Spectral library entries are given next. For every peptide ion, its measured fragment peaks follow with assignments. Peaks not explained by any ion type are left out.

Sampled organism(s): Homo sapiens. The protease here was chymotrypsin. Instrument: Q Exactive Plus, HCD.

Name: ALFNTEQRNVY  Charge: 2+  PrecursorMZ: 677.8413
120.0808	78	immonium F
136.0754	22	immonium Y
157.1333	100	a2
182.0809	25	y1
185.1281	62	b2
186.1245	6	internal-NV-CO
214.1180	28	internal-NV
234.1236	5	internal-FN-CO
262.1183	18	internal-FN
281.1501	8	y2
332.1963	7	b3
395.1920	5	y3
399.2102	9	internal-QRN
551.2936	9	y4
577.2684	5	y9-NH3^2
668.8392	5	p-H2O^2
808.3950	22	y6
909.4379	29	y7
1006.4579	14	y8-NH3
1023.4822	36	y8
1074.5312	13	b9
1153.5243	13	y9-NH3
1170.5548	37	y9
1173.5886	5	b10
Confidence: 85%
Alternative assignments: AIFNTEQRNVY - 15%

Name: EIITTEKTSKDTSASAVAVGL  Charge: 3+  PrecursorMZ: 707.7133
129.1021	25	internal-VG-CO
132.1017	52	y1
157.0966	14	internal-VG
159.0759	5	internal-SA
171.1124	26	y2-H2O
189.1230	100	y2
215.1386	60	a2
225.1226	7	b2-H2O
243.1332	56	b2
288.1910	20	y3
338.2074	9	b3-H2O
356.2173	18	b3
439.2538	12	b4-H2O
457.2670	7	b4
669.3412	7	b6-H2O
687.3522	5	b6
787.9004	11	b15-H2O^2
796.9064	8	b15^2
823.4160	20	b16-H2O^2
832.4210	22	b16^2
872.9484	9	b17-H2O^2
873.4490	13	b17-NH3^2
881.9575	13	b17^2
908.4616	6	b18-H2O^2
917.4748	14	b18^2
Confidence: 99%